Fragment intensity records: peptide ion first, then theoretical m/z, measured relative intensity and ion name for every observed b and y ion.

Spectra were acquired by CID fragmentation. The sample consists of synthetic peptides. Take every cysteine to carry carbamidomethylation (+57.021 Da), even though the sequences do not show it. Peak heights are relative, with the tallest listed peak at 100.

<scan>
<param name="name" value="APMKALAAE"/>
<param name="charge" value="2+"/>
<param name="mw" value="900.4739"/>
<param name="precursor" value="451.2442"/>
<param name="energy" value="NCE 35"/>
<MZ>148.060 169.097 219.098 290.135 300.138 342.199 367.199 377.718 403.219 415.726 428.233 474.256 499.270 602.351 612.354 683.391 733.391 754.428 830.444</MZ>
<intensity>21.0 5.0 17.0 8.0 2.0 3.0 7.0 13.0 3.0 100.0 9.0 2.0 3.0 10.0 21.0 28.0 26.0 42.0 2.0</intensity>
<annotation>"y1+" "b2+" "y2+" "y3+" "b3+" "b7++" "y7++" "b8++" "y4+" "y8++" "b4+" "y5+" "b5+" "y6+" "b6+" "b7+" "y7+" "b8+" "y8+"</annotation>
</scan>

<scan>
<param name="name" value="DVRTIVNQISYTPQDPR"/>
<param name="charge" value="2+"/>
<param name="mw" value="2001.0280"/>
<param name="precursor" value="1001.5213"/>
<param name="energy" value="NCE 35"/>
<MZ>612.310 944.008 963.453 1390.733 1615.844 1730.871</MZ>
<intensity>1.2 48.8 1.2 1.2 15.0 100.0</intensity>
<annotation>"y5+" "y16++" "y8+" "b12+" "b14+" "b15+"</annotation>
</scan>

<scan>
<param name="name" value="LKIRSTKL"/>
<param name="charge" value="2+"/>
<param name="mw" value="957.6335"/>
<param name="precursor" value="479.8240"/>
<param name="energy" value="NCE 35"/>
<MZ>224.642 242.186 260.197 355.270 359.235 414.277 423.282 448.277 511.371 598.404 604.378 699.451 717.462 827.546 845.557</MZ>
<intensity>1.0 8.0 3.0 3.0 1.0 100.0 57.0 4.0 3.0 1.0 7.0 9.0 34.0 3.0 3.0</intensity>
<annotation>"y4++" "b2+" "y2+" "b3+" "y6++" "b7++" "y7++" "y4+" "b4+" "b5+" "y5+" "b6+" "y6+" "b7+" "y7+"</annotation>
</scan>

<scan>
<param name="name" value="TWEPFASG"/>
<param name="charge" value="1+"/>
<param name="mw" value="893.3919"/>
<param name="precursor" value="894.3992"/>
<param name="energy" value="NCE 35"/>
<MZ>417.177 478.230 514.230 607.272 661.298 732.335 793.352 819.367</MZ>
<intensity>3.0 100.0 4.0 18.0 10.0 75.0 3.0 59.0</intensity>
<annotation>"b3+" "y5+" "b4+" "y6+" "b5+" "b6+" "y7+" "b7+"</annotation>
</scan>